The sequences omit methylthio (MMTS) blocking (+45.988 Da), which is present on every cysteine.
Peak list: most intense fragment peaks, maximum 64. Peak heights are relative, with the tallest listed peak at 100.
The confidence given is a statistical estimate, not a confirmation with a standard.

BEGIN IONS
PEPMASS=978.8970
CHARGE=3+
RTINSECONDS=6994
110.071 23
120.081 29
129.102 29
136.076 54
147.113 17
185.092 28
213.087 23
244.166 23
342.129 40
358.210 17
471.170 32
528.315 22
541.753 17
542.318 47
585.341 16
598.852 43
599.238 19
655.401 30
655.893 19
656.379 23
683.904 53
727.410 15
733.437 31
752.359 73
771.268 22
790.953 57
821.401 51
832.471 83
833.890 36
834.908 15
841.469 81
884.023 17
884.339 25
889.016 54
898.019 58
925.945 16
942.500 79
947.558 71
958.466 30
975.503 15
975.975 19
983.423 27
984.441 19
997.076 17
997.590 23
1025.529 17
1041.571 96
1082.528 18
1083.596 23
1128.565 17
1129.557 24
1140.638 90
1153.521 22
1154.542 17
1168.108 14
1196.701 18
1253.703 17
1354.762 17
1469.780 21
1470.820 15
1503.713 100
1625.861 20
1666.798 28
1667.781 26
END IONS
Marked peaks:
| m/z | ion |
|---|---|
| 147.113 | y1 +K |
| 244.166 | y2 +P |
| 358.210 | y3 +N |
| 528.315 | y5 +GL |
| 585.341 | y6 +G |
| 656.379 | y7 +A |
| 727.410 | y8 +A |
| 841.469 | y9 +N |
| 942.500 | y10 +T |
| 1041.571 | y11 +V |
| 1140.638 | y12 +V |
| 1253.703 | y13 +L |
| 1354.762 | y14 +T |
| 1469.780 | y15 +D |
| 1625.861 | y17 +GV |
| 1083.596 | b9 |
| 542.318 | b9++ |
| 1196.701 | b10 +L |
| 598.852 | b10++ |
| 655.401 | b11++ +L |
| 683.904 | b12++ +G |
| 733.437 | b13++ +V |
| 790.953 | b14++ +D |
| 898.019 | b16++ +TL |
| 947.558 | b17++ +V |
| 997.076 | b18++ +V |
| 129.102 | y1-H2O |
| 832.471 | b15-H2O++ |
| 889.016 | b16-H2O++ |
| 110.071 | immonium H |
| 120.081 | immonium F |
Sequence: VTFPVRVFHLLGVDTLVVTNAAGGLNPK
ID confidence: confident, 99%
Competing matches: n/a
Modified residues: none
Molecular formula: C136H220N36O36
Calculated mass: 2933.6491 Da
Precursor error: +6.8 ppm
Bonds covered: 18 of 27
Protein match: Purine nucleoside phosphorylase (Pnp, P85973)
Protein positions: 96-123
Taxon: Rattus norvegicus
Measured neutral mass: 2933.669 Da

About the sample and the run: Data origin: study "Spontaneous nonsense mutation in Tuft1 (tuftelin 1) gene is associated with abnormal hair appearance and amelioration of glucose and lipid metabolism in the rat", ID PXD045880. Sample species: Rattus norvegicus. Sample details: strain: BXH6 recombinant inbred; material: liver; genotype: wild type. For digestion, trypsin was used. Mass spectrometer Orbitrap Exploris 480, fragmentation HCD.